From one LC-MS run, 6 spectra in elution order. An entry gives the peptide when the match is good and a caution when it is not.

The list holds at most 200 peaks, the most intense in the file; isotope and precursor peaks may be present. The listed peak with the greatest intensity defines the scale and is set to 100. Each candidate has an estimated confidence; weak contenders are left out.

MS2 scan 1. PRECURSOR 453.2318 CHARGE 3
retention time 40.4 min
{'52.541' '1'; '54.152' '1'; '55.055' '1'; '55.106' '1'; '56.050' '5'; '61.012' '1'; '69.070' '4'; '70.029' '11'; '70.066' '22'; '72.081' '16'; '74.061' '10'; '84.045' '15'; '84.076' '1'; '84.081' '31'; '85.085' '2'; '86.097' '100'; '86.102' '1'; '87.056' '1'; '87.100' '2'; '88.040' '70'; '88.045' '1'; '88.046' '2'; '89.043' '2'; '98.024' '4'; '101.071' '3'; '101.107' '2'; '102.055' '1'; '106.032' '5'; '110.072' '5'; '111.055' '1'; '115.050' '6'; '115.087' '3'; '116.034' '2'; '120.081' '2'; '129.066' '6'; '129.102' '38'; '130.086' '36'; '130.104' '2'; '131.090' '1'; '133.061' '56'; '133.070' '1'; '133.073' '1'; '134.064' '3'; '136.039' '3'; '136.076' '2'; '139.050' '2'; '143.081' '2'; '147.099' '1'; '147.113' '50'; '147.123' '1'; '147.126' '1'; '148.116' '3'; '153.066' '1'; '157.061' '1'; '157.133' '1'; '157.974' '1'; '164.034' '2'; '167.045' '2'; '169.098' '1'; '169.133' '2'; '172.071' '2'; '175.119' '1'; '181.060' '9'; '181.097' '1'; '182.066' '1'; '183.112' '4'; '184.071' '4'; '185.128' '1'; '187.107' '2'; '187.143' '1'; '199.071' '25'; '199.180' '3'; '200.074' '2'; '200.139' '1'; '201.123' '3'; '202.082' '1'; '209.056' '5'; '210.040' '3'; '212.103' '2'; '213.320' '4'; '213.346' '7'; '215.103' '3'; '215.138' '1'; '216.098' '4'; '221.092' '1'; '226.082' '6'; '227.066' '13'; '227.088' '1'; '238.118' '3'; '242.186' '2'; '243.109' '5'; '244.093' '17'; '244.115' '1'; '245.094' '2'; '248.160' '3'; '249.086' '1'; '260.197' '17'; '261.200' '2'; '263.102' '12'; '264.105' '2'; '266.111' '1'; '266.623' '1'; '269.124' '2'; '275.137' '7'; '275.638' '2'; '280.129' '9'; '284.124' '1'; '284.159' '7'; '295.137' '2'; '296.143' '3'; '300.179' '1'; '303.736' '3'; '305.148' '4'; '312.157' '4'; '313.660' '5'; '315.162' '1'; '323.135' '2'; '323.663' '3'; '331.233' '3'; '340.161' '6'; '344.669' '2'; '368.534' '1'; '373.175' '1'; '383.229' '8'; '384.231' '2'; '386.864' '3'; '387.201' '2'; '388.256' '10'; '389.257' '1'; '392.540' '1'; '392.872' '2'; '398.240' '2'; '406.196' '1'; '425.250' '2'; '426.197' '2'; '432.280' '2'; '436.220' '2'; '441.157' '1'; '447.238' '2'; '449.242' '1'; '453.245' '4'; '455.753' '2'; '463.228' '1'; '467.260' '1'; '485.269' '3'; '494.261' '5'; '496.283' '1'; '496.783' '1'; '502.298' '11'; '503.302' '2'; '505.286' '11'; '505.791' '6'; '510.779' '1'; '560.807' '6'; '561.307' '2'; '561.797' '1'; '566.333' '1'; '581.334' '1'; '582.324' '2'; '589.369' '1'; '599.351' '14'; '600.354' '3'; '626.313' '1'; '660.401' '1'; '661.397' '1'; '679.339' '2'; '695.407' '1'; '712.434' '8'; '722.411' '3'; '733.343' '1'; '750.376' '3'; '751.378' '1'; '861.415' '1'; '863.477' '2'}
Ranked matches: no reliable match
Neutral mass: 1356.674 Da

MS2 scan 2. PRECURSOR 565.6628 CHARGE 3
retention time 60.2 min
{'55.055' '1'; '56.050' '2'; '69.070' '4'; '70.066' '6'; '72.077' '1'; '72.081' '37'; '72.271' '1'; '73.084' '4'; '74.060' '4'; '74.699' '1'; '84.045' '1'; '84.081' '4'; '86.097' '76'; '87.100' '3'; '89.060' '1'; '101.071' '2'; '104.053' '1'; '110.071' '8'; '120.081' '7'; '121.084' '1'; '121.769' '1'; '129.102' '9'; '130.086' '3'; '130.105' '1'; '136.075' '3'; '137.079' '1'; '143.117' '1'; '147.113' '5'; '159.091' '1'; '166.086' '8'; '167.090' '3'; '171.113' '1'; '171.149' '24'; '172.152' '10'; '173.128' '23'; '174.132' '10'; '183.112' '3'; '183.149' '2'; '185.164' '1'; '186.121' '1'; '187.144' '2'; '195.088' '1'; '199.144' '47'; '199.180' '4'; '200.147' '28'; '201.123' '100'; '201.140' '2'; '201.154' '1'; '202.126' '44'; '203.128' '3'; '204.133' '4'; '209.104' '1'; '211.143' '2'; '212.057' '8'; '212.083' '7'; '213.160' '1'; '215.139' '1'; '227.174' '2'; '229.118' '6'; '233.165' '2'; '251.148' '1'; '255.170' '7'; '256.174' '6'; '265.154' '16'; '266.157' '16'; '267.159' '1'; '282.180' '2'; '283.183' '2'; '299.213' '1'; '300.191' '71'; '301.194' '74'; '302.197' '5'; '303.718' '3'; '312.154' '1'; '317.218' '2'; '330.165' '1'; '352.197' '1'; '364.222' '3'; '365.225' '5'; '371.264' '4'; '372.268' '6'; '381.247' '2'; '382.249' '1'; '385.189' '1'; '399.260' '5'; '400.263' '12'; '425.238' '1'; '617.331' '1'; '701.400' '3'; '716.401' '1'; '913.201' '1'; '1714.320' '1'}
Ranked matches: unknown
Neutral mass: 1693.967 Da

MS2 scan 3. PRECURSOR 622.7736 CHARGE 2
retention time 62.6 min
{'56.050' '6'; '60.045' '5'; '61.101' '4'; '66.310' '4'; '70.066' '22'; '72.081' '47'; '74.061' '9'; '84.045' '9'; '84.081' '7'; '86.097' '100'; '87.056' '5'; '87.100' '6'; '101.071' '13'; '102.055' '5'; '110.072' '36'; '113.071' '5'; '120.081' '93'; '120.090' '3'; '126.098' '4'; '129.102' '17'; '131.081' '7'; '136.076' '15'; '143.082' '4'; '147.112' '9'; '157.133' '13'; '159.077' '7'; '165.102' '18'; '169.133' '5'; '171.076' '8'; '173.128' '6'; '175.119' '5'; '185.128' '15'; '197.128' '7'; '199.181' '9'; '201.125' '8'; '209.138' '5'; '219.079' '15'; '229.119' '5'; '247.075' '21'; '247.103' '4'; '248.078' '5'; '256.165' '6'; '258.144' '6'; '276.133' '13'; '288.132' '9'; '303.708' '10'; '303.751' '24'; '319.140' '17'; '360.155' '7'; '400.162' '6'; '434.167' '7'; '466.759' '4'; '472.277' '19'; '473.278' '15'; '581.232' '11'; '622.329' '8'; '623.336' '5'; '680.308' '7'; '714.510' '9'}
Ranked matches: unknown
Neutral mass: 1243.533 Da

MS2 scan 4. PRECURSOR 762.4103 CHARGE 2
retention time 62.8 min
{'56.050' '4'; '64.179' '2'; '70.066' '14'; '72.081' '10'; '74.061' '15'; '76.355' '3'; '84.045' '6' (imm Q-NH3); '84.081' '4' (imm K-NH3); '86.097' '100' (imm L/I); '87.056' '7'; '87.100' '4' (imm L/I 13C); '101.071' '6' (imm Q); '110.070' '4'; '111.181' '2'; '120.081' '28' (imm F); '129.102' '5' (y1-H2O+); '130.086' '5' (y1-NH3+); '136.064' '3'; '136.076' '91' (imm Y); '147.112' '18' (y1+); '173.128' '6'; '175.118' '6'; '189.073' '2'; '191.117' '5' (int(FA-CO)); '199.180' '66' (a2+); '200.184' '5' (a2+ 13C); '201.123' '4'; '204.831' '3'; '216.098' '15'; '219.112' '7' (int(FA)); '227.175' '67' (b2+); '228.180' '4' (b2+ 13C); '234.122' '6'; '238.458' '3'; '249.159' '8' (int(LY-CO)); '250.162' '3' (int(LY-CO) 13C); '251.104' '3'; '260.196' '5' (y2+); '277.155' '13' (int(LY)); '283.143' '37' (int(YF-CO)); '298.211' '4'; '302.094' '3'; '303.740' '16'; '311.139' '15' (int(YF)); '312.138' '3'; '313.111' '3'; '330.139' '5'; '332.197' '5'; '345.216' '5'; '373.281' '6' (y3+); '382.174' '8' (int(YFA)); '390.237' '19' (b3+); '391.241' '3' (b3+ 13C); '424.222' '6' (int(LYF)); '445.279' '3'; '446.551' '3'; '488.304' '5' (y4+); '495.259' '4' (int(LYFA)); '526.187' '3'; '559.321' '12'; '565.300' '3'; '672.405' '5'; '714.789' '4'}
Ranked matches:
1) LLYFAGGQDADLIK [weak]
Neutral mass: 1522.806 Da

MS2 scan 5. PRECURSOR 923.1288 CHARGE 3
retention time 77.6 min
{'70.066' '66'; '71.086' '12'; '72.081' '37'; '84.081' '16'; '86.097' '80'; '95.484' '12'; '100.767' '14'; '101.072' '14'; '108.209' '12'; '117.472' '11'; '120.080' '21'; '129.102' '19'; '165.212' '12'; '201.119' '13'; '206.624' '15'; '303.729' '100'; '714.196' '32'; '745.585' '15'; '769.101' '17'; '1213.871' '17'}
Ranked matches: no confident match
Neutral mass: 2766.365 Da

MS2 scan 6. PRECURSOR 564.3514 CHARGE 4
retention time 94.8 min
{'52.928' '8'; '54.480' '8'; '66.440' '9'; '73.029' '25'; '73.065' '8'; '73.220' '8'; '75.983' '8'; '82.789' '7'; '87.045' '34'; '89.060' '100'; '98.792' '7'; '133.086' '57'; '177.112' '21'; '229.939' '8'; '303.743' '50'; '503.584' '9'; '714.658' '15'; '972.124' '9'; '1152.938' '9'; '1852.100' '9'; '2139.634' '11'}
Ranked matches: no peptide assigned
Neutral mass: 2253.376 Da

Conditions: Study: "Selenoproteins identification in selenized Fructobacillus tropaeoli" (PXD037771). Organism: Fructobacillus tropaeoli. Sample details: strain: CRL 2034; material: cell-free extract; medium: MRSf; time: 24 h growth; extract: size-exclusion chromatography selenium peak fraction, trypsin digest. Digestion: trypsin. Peptides were fragmented with HCD and the spectra were recorded on Q Exactive HF.